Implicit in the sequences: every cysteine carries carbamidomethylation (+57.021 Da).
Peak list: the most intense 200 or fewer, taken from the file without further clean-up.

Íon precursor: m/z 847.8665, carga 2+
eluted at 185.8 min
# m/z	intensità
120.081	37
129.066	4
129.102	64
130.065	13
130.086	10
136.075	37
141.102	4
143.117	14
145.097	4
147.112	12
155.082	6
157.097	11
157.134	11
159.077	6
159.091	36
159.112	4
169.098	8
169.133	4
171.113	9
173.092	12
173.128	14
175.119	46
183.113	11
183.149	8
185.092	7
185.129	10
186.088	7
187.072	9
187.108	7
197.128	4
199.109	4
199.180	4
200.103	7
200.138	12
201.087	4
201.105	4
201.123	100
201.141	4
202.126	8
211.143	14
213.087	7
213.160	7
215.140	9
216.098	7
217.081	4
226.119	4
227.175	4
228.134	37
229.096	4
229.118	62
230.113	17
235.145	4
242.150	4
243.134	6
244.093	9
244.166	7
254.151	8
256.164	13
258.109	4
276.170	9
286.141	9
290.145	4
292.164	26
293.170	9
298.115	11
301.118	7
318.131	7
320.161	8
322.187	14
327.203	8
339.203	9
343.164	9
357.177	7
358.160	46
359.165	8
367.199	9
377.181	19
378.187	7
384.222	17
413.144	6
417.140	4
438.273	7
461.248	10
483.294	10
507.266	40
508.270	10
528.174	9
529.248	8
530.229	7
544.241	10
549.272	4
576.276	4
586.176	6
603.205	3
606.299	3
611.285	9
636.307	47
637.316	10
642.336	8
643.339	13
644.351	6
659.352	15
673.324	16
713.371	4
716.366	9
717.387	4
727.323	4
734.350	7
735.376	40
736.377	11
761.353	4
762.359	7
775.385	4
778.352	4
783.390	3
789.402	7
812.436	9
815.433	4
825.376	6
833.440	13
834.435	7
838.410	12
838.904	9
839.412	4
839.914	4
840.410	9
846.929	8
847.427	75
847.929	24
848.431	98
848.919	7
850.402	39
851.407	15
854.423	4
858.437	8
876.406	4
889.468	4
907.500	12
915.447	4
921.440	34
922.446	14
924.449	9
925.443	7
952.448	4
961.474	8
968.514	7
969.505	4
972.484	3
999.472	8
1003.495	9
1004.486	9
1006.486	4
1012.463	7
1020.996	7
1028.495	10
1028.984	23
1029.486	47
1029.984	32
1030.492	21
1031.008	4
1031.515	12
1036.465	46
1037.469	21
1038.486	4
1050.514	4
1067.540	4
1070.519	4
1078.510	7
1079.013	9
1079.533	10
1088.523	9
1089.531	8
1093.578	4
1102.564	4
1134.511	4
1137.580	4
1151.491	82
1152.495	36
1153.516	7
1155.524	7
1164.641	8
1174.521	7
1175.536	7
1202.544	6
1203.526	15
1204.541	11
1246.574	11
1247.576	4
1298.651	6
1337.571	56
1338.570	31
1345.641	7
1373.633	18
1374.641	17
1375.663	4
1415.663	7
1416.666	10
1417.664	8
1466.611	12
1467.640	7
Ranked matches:
  DLEWDDADVEGQFR [firm, 99%]
Mods: none
Formula: C73H103N19O28
Theoretical neutral mass: 1693.7220 Da
Precursor error: -2.1 ppm
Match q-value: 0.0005
Neutral mass: 1693.718 Da
Order taken from the database: D1-L2, G11-Q12
Assigned peaks: 201.123 = a2, 1151.491 = y10, 229.118 = b2, 1337.571 = y11, 636.307 = y5, 175.119 = y1, 358.160 = b3, 1036.465 = y9, 735.376 = y6, 507.266 = y4, 850.402 = y7, 120.081 = Imm-F, 159.091 = Imm-W, 1152.495 = y10 M+1, 921.440 = y8, 1338.570 = y11 M+1, 1037.469 = y9 M+1, 851.407 = y7 M+1, 322.187 = y2, 922.446 = y8 M+1, 1466.611 = y12, 736.377 = y6 M+1, 508.270 = y4 M+1, 544.241 = b4, 637.316 = y5 M+1, 215.140 = internal LE-CO, 286.141 = internal ADV, 187.072 = internal DA, 359.165 = b3 M+1, 202.126 = a2 M+1, 186.088 = internal GQ, 243.134 = internal LE, 159.077 = internal DA-CO, 417.140 = internal WDD

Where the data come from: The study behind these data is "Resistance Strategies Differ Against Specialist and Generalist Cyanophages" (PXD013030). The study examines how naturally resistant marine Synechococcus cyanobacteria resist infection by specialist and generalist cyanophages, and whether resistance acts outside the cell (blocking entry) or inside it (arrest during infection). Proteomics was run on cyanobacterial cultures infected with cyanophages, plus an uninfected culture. Sample conditions: organism: Synechococcus; treatment: cyanophage infection. Digestion of the proteins employed trypsin. Fragmentation by HCD; spectra measured on Q Exactive.